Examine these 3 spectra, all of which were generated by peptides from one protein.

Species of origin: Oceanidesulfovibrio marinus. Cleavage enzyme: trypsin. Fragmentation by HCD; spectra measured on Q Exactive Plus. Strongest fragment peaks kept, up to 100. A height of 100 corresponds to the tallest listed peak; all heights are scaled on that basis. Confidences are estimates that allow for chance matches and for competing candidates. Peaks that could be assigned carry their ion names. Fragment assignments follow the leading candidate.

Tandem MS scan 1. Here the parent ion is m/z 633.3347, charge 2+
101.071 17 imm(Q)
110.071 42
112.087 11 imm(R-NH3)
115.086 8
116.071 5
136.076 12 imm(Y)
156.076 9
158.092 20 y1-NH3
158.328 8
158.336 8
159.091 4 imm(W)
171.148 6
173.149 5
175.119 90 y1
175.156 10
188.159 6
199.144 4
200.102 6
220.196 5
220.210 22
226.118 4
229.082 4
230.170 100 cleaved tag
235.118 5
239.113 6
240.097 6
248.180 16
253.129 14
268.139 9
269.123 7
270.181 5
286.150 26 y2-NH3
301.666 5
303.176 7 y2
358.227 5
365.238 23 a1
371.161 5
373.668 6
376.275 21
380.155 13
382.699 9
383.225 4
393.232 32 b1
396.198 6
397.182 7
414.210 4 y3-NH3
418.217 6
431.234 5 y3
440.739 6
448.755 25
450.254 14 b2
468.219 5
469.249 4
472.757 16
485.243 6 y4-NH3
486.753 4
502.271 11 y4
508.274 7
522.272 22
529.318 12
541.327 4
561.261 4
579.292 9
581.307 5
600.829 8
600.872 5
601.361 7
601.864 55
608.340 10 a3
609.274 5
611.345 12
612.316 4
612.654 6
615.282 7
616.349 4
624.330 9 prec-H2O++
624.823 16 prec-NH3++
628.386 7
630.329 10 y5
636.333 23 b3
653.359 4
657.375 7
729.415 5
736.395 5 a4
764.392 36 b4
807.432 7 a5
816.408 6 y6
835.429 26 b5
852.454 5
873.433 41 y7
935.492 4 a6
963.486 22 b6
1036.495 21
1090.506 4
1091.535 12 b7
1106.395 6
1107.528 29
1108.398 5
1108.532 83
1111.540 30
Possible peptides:
1. [+229.1629]-YGWQAQQR (0.99)

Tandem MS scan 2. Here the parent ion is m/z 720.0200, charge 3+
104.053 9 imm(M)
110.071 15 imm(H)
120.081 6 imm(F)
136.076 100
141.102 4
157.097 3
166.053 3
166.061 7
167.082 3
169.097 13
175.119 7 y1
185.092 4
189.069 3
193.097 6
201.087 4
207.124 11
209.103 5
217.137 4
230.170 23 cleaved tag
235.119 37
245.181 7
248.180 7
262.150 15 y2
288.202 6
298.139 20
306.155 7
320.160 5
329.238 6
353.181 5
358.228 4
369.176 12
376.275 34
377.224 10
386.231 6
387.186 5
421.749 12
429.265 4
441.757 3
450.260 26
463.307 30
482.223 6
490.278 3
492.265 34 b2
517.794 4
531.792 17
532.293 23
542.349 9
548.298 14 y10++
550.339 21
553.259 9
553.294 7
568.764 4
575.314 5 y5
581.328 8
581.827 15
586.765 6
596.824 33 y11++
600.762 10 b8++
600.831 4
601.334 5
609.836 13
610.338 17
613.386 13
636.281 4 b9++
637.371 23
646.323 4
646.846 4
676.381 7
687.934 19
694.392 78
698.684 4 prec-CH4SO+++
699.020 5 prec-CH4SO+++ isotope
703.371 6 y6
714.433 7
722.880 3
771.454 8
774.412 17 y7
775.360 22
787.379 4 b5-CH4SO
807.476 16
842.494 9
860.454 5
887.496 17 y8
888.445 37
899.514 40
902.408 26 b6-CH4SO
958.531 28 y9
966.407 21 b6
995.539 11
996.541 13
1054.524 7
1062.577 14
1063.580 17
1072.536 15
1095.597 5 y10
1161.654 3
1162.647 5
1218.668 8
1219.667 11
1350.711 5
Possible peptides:
1. [+229.1629]-FDPM[+15.9949]DDPHALAQALESR (0.99)
Probable co-eluting peptide: [+229.1629]-QALATGAGYVGMIGSSSK[+229.1629], 3+, precursor 719.40. Ions: y1 376.28, b2 429.27, y2 463.31, b3 542.35, y3 550.34, b4 613.39, y4 637.37, y5 694.39, b5 714.43, b6 771.45, y6 807.48, b7 842.49, b8 899.51, y8 995.54, b9 1062.58, b11 1218.67

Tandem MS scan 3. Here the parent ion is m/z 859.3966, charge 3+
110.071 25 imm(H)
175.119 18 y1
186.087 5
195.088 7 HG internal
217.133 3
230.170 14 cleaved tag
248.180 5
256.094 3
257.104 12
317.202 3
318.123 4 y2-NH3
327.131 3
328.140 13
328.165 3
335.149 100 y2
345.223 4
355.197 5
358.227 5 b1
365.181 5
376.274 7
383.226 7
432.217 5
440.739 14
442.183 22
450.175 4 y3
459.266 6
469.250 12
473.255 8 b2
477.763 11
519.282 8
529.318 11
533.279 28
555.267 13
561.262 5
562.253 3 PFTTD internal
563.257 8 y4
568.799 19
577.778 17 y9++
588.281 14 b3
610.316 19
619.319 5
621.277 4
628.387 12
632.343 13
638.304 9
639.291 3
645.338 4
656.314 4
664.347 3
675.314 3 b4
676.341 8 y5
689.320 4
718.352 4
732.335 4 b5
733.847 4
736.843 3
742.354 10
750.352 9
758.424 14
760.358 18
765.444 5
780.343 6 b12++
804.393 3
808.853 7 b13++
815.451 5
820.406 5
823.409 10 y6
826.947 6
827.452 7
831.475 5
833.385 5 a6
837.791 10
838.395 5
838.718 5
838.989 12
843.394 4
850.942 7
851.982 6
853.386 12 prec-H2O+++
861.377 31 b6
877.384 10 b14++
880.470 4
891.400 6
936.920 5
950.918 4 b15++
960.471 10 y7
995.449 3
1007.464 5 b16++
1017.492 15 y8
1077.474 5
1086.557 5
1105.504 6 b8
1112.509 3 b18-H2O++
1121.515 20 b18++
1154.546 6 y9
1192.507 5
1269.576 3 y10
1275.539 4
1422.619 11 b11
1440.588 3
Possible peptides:
1. [+229.1629]-QDDSGEPFTTDHGHFILDC[+57.0215]R (0.99)

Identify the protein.
Ribose-5-phosphate isomerase A (rpiA, A0ABX6NJ92).

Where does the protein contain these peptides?
YGWQAQQR (145-152), QDDSGEPFTTDHGHFILDCR (166-185), FDPMDDPHALAQALESR (186-202).

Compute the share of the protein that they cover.
The coverage comes to 45 of 231 residues, or 19%.